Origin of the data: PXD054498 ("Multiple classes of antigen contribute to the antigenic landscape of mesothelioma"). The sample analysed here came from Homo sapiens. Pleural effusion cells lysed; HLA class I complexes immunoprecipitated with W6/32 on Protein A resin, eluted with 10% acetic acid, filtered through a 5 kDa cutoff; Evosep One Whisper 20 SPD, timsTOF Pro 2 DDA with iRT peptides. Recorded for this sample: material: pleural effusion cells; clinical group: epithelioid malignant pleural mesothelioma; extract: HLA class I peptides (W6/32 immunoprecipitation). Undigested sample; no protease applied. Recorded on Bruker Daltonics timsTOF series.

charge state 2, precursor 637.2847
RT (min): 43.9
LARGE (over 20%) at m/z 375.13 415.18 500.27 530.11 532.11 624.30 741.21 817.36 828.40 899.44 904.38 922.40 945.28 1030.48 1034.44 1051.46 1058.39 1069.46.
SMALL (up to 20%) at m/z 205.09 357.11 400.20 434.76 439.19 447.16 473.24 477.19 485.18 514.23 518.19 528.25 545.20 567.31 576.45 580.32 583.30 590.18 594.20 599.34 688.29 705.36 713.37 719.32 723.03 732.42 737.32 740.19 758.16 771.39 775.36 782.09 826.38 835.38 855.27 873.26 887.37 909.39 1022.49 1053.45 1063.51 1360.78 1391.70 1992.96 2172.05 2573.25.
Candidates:
#1 ENMAGKGFSFW [very strong, 99%]
Formula: C59H80N14O16S
Theoretical neutral mass: 1272.5597 Da
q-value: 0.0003
Neutral mass: 1272.555 Da
Peak labels: [(205.09, "y1"), (357.11, "b3-H2O"), (375.13, "b3"), (439.19, "y3"), (485.18, "b5-H2O"), (688.29, "b7"), (771.39, "y6"), (817.36, "b8-H2O"), (828.40, "y7"), (835.38, "b8"), (899.44, "y8"), (904.38, "b9-H2O"), (922.40, "b9"), (1030.48, "y9"), (1051.46, "b10-H2O"), (1069.46, "b10")]